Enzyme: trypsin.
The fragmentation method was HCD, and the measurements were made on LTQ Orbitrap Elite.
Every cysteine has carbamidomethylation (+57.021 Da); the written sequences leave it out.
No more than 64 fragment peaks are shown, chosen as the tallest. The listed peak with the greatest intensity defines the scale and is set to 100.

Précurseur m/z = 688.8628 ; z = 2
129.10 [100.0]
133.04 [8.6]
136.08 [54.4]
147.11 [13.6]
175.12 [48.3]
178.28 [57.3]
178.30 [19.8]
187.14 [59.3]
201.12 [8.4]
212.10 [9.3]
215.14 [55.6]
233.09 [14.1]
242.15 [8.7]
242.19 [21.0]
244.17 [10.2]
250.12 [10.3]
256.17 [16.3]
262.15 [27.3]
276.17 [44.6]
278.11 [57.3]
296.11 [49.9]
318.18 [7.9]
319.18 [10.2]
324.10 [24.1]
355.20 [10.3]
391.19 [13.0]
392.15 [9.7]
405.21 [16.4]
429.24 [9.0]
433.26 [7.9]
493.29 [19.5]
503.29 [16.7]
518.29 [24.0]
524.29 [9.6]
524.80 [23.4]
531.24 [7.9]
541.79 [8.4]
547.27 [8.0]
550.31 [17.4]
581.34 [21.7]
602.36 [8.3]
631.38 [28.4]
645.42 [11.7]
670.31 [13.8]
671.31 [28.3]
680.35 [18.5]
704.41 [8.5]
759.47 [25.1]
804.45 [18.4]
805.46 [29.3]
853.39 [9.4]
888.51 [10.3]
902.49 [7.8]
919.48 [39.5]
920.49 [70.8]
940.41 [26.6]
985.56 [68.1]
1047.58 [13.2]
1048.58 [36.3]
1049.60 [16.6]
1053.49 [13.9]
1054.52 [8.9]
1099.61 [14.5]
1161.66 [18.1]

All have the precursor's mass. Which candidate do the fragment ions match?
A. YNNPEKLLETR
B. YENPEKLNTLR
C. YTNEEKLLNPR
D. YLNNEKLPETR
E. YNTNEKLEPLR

A - YNNPEKLLETR. Matched b and y ions per candidate: 13 for A, 2 for B, 1 for C, 4 for D and 4 for E.

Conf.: 99%
Assignments: Imm-Y at 136.08 | y1 at 175.12 | a2 at 250.12 | y2 at 276.17 | b2 at 278.11 | int. PEK at 355.20 | b3 at 392.15 | y3 at 405.21 | y8++ at 493.29 | y4 at 518.29 | y9-NH3++ at 541.79 | y9++ at 550.31 | y5 at 631.38 | parent-NH3++ at 680.35 | y6 at 759.47 | y7 at 888.51 | y8 at 985.56 | y9 at 1099.61
Probable second peptide in the scan: TLLKDTTVTGLGR (2+, m/z 687.90): b2 at 215.14 | y5 at 503.29 | y6 at 602.36 | y8 at 804.45 | y9 at 919.48 | y10 at 1047.58